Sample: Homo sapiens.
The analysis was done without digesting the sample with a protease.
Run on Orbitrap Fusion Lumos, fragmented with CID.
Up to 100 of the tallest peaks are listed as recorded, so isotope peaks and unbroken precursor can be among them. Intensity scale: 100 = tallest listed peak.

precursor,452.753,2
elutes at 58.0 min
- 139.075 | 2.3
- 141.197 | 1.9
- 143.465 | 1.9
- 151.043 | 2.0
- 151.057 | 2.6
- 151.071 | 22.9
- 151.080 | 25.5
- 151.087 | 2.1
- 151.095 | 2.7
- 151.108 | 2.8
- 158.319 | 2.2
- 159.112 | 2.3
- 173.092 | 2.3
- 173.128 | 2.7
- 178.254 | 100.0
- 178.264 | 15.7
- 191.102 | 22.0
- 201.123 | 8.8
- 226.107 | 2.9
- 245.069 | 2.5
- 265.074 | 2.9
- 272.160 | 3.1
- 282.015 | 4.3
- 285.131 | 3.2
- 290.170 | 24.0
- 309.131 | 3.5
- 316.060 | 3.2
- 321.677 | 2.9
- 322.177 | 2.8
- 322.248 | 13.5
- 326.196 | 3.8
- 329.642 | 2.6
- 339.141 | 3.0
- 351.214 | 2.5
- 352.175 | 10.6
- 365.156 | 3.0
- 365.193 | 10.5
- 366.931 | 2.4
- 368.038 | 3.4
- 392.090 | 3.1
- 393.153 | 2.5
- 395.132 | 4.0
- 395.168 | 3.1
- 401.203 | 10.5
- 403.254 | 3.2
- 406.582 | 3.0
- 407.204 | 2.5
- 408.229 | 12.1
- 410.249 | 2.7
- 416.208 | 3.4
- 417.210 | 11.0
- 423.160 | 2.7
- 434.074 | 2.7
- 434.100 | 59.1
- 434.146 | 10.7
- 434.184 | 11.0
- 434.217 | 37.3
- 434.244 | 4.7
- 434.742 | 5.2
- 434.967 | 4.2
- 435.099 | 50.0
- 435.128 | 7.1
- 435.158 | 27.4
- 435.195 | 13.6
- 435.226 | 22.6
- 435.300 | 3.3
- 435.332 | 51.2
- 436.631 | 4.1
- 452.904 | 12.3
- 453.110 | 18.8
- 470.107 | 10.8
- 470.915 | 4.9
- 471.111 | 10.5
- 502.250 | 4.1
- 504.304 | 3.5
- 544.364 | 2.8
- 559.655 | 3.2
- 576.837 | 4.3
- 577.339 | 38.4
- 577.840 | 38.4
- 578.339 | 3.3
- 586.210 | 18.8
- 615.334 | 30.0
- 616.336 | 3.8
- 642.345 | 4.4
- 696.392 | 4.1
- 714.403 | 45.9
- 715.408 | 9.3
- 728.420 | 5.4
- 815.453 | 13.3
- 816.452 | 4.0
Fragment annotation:
| m/z | ion |
|---|---|
| 191.10 | y2 +TA |
| 290.17 | y3 +V |
| 403.25 | y4 +L |
| 504.30 | y5 +T |
| 272.16 | b3 +SAI |
| 401.20 | b4 +E |
| 502.25 | b5 +T |
| 615.33 | b6 +L |
| 714.40 | b7 +V |
| 815.45 | b8 +T |
| 173.09 | y2-H2O |
| 728.42 | y7-H2O |
| 696.39 | b7-H2O |
| 616.34 | b6 isotope |
| 715.41 | b7 isotope |
| 816.45 | b8 isotope |
Call: SAIETLVTA
Conf.: very strong, 99%
Runners-up: -
Mods: none
Bonds covered: 6 of 8
From protein: Cleavage and polyadenylation specificity factor subunit 6 (CPSF6, Q16630)
Residues: 443-451
Observed mass: 903.491 Da
Order not fixed by the main ion series: S1-I3